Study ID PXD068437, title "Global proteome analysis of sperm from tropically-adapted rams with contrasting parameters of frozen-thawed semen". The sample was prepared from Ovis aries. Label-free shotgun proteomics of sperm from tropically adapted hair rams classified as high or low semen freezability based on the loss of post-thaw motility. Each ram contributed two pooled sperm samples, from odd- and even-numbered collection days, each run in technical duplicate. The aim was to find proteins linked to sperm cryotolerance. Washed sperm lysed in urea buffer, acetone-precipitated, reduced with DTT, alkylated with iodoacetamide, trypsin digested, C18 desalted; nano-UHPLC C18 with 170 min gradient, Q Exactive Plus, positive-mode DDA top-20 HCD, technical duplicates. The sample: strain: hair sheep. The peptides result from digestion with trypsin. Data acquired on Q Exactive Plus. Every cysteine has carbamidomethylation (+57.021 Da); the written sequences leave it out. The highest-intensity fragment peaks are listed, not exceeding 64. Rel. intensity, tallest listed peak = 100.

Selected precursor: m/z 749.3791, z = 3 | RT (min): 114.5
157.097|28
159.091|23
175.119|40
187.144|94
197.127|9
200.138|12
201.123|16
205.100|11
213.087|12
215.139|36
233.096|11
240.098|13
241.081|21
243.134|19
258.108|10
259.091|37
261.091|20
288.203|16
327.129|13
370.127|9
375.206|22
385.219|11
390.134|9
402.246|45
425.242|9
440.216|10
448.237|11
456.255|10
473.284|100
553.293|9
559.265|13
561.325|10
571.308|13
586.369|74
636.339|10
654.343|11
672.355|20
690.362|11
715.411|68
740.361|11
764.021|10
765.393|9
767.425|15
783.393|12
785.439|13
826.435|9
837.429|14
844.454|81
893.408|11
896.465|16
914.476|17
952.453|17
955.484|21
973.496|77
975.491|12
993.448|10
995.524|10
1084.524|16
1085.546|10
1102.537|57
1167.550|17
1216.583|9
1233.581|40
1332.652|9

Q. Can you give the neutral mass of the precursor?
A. It is 2245.115 Da, since (m/z − 1.00728) × 3 gives that value.

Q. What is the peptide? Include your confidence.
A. TIEQSLLEVMEEEELANLR - almost certain

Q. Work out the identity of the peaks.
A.
| m/z | ion |
|---|---|
| 175.119 | y1 |
| 187.144 | a2 |
| 197.127 | b2-H2O |
| 201.123 | int. SL |
| 215.139 | b2 |
| 233.096 | int. ME-CO |
| 240.098 | int. EQ-H2O |
| 241.081 | int. EE-H2O |
| 243.134 | int. IE |
| 258.108 | int. EQ |
| 259.091 | int. EE |
| 261.091 | int. ME |
| 288.203 | y2 |
| 385.219 | y3-NH3 |
| 390.134 | int. MEE |
| 402.246 | y3 |
| 456.255 | y4-NH3 |
| 473.284 | y4 |
| 559.265 | b5 |
| 586.369 | y5 |
| 654.343 | b6-H2O |
| 672.355 | b6 |
| 715.411 | y6 |
| 767.425 | b7-H2O |
| 785.439 | b7 |
| 826.435 | y7-H2O |
| 844.454 | y7 |
| 896.465 | b8-H2O |
| 914.476 | b8 |
| 955.484 | y8-H2O |
| 973.496 | y8 |
| 1084.524 | y9-H2O |
| 1102.537 | y9 |
| 1233.581 | y10 |
| 1332.652 | y11 |

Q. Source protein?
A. Radial spoke head 3 (RSPH3, A0AC11B4Z7), residues 310 to 328; the same sequence is also encoded elsewhere (other genes: 1).

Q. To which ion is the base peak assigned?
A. The signal at m/z 473.284 corresponds to y4, namely the last 4 residues (ANLR), charge 1+.

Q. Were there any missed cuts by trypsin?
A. No, none.